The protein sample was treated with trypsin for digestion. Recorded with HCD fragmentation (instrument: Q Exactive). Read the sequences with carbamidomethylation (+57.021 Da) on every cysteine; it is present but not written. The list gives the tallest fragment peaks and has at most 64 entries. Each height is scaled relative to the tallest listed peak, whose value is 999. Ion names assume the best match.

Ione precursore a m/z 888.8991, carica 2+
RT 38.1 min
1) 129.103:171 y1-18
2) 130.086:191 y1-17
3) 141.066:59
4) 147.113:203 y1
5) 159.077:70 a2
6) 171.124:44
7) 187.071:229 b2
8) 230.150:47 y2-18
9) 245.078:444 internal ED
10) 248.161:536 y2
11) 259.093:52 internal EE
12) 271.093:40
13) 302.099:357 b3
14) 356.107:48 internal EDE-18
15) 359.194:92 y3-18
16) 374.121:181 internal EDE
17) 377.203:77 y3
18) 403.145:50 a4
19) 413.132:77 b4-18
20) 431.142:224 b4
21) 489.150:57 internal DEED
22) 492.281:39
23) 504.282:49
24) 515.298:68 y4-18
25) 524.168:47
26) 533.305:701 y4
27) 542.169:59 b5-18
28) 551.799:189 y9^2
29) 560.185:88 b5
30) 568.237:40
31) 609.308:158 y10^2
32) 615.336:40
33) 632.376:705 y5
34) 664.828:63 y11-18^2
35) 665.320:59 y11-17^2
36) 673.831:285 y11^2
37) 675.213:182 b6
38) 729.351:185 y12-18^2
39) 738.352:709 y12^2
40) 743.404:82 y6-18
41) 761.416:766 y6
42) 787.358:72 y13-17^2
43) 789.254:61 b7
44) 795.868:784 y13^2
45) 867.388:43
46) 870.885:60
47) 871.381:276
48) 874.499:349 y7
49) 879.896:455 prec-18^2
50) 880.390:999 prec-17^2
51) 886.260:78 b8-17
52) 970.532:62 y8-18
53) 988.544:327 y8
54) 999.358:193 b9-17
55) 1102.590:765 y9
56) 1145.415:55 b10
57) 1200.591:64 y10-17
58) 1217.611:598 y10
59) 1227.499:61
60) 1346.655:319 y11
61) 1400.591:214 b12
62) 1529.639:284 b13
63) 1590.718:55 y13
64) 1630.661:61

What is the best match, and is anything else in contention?
GEDEEDNNLEVRETK - firm